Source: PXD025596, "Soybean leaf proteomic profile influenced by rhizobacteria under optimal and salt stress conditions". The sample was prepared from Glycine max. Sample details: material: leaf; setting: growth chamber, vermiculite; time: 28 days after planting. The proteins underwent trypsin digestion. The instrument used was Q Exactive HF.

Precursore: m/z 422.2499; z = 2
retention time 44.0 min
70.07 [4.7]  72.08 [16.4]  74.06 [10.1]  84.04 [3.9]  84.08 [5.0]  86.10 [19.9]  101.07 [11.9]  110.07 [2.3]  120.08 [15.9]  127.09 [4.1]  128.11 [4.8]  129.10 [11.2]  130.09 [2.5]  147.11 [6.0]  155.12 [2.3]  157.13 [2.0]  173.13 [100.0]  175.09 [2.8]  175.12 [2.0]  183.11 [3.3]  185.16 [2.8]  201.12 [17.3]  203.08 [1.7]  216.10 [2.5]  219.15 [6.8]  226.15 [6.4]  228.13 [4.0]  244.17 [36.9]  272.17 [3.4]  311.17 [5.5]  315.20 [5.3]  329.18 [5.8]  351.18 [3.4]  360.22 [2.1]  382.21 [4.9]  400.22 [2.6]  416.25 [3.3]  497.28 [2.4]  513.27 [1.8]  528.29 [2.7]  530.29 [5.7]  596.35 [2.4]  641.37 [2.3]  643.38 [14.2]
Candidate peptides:
#1 TVLNTAPK - 0.99
Formula: C37H66N10O12
Calculated mass: 842.4862 Da
Error: -1.1 ppm
Explained intensity: 76%
Observed mass: 842.485 Da
Stretches of unproven order: T1-V2
Fragment ions: 70.07: P immonium; 72.08: V immonium; 74.06: a1; 84.08: K-NH3 immonium; 86.10: L/I immonium; 129.10: y1-H2O; 130.09: y1-NH3; 147.11: y1; 173.13: a2; 183.11: b2-H2O; 201.12: b2; 216.10: internal NT; 226.15: y2-H2O; 228.13: internal LN; 244.17: y2; 311.17: internal LNT-H2O; 315.20: y3; 329.18: internal LNT; 416.25: y4; 513.27: y5-NH3; 530.29: y5; 643.38: y6